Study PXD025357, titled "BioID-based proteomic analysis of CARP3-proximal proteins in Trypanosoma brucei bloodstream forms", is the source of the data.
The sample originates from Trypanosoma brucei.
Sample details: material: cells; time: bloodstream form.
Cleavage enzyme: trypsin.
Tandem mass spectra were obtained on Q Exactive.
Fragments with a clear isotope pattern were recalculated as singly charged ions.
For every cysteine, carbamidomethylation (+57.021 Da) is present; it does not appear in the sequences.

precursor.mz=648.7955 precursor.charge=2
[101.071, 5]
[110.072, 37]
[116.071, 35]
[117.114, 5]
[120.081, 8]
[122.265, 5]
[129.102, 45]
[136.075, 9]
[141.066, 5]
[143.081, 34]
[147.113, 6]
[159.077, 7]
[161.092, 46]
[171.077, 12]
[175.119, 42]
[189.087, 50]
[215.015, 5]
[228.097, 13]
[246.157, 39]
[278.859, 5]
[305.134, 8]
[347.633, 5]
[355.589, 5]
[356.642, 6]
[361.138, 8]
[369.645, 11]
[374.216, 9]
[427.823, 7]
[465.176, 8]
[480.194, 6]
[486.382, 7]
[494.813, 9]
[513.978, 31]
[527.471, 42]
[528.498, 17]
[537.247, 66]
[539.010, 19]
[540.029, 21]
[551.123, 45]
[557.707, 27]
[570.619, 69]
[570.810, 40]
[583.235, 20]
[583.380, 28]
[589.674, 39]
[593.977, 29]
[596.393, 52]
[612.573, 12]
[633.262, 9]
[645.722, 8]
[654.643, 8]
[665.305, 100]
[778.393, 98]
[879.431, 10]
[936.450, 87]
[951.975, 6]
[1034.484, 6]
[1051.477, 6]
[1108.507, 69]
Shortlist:
* STGDGTLQM(+31.99)QAR (confidence 0.90)
Modified residues: dioxidation on M9; Formula: C49H85N17O22S; Matched intensity: 46%; Neutral mass: 1295.576 Da
Fragment matches: [(665.305, "y5"), (778.393, "y6"), (936.450, "y8"), (1108.507, "y10"), (537.247, "y4"), (189.087, "b2"), (161.092, "a2"), (175.119, "y1"), (246.157, "y2"), (228.097, "b3-H2O"), (171.077, "b2-H2O"), (879.431, "y7"), (374.216, "y3"), (361.138, "b4"), (159.077, "int(TG)"), (1051.477, "y9"), (101.071, "imm(Q)"), (141.066, "int(TG-H2O)")]